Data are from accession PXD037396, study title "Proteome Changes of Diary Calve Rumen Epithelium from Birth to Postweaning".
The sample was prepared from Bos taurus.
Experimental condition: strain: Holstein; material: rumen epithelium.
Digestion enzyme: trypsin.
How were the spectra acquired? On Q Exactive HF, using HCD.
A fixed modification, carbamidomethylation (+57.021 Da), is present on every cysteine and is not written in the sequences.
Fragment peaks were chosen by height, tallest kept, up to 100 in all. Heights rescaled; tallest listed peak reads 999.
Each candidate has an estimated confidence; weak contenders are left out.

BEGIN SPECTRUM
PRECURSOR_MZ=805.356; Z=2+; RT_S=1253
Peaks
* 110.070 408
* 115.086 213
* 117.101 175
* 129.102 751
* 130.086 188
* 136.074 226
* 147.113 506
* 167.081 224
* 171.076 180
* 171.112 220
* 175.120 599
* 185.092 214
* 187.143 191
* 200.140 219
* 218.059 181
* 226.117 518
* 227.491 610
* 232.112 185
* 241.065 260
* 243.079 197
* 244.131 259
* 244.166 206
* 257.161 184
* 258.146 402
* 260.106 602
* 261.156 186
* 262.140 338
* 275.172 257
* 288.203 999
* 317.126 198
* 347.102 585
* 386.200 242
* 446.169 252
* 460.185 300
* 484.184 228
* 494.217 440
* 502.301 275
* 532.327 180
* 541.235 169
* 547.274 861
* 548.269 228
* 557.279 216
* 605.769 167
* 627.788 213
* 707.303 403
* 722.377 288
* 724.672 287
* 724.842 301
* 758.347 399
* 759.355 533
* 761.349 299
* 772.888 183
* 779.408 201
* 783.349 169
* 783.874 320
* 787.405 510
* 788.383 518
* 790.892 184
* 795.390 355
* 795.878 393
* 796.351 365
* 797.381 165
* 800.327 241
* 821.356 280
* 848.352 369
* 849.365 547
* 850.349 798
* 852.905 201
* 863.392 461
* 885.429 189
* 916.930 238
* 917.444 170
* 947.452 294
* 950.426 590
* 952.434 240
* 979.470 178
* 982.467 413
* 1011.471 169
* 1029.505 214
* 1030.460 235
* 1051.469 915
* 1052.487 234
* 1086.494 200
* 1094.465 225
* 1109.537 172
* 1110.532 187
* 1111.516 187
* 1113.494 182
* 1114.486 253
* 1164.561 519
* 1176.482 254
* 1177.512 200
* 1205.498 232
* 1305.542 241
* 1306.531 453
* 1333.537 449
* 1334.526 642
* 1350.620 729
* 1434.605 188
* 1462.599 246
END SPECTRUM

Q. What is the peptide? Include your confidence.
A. VCGELTSGVCPTSDK
Posterior probability: 0.90

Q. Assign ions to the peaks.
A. 129.102 y1-H2O, 130.086 y1-NH3, 147.113 y1, 232.112 a2, 244.131 y2-H2O, 260.106 b2, 262.140 y2, 317.126 b3, 347.102 CGE internal, 446.169 b4, 460.185 CGEL internal, 547.274 y5, 707.303 y6, 796.351 parent-H2O++, 863.392 y8, 950.426 y9, 1051.469 y10, 1164.561 y11, 1350.620 y13

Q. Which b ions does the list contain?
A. b2, b3 and b4.

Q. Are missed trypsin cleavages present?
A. No missed cleavages.

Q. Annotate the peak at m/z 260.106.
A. The peak at m/z 260.106 is assigned to b2, which represents the first 2 residues (VC), charge 1+.

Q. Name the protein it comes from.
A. Cation-independent mannose-6-phosphate receptor (IGF2R, P08169), residues 1270 to 1284.